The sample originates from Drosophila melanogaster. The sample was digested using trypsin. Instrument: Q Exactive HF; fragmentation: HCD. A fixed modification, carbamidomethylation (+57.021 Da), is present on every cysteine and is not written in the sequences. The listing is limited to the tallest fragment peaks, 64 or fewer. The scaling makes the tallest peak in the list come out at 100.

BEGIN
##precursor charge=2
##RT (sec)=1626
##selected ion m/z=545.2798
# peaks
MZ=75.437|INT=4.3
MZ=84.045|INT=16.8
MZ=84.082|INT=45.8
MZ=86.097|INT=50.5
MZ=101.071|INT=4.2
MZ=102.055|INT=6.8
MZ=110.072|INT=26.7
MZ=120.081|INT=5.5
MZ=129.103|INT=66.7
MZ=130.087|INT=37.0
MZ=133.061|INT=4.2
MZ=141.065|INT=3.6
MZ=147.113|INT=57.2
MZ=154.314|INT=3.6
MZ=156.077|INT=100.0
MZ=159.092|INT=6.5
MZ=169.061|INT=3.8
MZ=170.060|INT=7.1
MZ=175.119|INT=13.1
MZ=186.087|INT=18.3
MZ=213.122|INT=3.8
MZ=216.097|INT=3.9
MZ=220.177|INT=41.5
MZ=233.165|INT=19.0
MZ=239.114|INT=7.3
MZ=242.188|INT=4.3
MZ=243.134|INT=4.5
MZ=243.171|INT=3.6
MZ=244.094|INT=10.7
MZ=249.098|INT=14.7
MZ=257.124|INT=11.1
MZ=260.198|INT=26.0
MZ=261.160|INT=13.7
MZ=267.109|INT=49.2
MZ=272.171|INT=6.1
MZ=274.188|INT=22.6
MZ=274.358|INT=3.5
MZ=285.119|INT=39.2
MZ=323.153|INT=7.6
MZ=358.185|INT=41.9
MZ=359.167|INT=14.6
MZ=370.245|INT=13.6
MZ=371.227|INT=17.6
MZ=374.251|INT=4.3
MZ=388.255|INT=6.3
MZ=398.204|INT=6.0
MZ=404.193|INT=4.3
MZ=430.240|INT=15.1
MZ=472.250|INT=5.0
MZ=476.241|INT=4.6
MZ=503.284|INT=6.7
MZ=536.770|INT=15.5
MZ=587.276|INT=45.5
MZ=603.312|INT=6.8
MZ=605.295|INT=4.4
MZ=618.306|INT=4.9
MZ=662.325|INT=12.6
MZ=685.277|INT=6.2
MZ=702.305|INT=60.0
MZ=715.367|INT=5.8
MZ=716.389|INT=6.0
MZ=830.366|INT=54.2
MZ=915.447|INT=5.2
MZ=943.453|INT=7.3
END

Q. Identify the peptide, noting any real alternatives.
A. RSDLDDQLK
Confidence in the match: confident
Could also be: none

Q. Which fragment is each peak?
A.
m/z 147.113: y1
m/z 260.198: y2
m/z 388.255: y3
m/z 503.284: y4
m/z 618.306: y5
m/z 359.167: b3
m/z 472.250: b4
m/z 587.276: b5
m/z 702.305: b6
m/z 830.366: b7
m/z 943.453: b8
m/z 129.103: y1-18
m/z 130.087: y1-17
m/z 242.188: y2-18
m/z 243.171: y2-17
m/z 370.245: y3-18
m/z 371.227: y3-17
m/z 915.447: y8-18
m/z 685.277: b6-17
m/z 536.770: parent-17^2
m/z 84.045: Q-17 immonium
m/z 84.082: K-17 immonium
m/z 86.097: L/I immonium
m/z 101.071: Q immonium

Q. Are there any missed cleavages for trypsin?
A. 1, after R1.

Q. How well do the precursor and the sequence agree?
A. Using the theoretical m/z of 545.2804, one obtains an error of -1.1 ppm.